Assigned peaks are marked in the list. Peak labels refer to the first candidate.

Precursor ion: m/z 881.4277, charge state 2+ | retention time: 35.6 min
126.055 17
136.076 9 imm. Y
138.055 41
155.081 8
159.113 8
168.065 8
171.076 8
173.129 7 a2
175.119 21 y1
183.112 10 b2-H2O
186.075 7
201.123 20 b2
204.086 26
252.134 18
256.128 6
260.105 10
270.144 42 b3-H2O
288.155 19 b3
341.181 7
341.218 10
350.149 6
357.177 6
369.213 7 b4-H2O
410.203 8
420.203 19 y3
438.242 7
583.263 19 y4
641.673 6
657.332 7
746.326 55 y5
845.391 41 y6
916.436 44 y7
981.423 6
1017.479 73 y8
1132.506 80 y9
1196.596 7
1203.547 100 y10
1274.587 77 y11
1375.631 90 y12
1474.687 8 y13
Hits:
1. LSSVTAADTAVYYC[+71.0371]AR: almost certain, 99%
Theoretical neutral mass: 1760.8403 Da | Precursor mass error: +0.3 ppm | Cleavages seen: 13 of 15 | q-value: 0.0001 | Order not fixed by the main ion series: L1-S2, C14-A15

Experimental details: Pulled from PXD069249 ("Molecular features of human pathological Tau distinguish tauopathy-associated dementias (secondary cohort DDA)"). Sampled organism(s): Homo sapiens. Experimental condition: material: brain tissue, Brodmann area 39; extract: sarkosyl-insoluble fraction; clinical group: progressive supranuclear palsy. Digestion protease: trypsin. Instrument used: Q Exactive HF. Fragmentation used: HCD.